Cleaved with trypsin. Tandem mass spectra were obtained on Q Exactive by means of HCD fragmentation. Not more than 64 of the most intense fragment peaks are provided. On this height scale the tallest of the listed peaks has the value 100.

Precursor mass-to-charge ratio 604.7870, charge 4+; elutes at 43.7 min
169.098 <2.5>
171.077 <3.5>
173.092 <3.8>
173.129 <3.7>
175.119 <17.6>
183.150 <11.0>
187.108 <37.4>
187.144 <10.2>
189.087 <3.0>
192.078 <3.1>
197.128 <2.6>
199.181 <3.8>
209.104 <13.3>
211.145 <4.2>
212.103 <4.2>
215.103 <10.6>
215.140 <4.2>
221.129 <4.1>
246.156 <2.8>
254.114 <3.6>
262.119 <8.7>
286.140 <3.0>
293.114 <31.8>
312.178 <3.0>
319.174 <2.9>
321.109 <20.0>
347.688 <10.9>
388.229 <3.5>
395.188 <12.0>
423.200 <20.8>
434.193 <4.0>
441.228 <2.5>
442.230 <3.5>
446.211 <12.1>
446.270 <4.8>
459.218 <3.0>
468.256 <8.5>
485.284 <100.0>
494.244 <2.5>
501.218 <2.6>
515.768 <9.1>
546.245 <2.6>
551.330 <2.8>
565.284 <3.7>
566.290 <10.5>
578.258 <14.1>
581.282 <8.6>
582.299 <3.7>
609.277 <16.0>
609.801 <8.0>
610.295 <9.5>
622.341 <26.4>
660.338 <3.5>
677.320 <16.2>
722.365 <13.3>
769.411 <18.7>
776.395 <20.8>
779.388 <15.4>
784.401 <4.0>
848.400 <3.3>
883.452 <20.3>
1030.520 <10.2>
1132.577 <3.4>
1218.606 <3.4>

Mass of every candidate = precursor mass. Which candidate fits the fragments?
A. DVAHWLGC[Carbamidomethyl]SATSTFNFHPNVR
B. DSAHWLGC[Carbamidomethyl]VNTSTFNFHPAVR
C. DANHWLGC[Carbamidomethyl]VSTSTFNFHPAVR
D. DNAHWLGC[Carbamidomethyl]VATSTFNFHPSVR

Best fit: A
Matches among the b and y ions: 20 for A, 1 for B, 2 for C and 2 for D.

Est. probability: 99%
Ion assignments: 485.284 is y4, 187.108 is a2, 622.341 is y5, 423.200 is b4, 883.452 is y7, 769.411 is y6, 175.119 is y1, 609.277 is b5, 779.388 is b7, 722.365 is b6, 209.104 is internal AH, 215.103 is b2, 566.290 is y9(2+), 1030.520 is y8, 515.768 is y8(2+), 262.119 is internal FN, 581.282 is a5, 468.256 is y4-17, 609.801 is y10(2+), 212.103 is b4(2+), 173.092 is internal AT, 388.229 is y3, 660.338 is y11(2+), 442.230 is y7(2+), 171.077 is internal TS-18, 1218.606 is y10, 189.087 is internal TS, 286.140 is b3, 546.245 is internal FNFH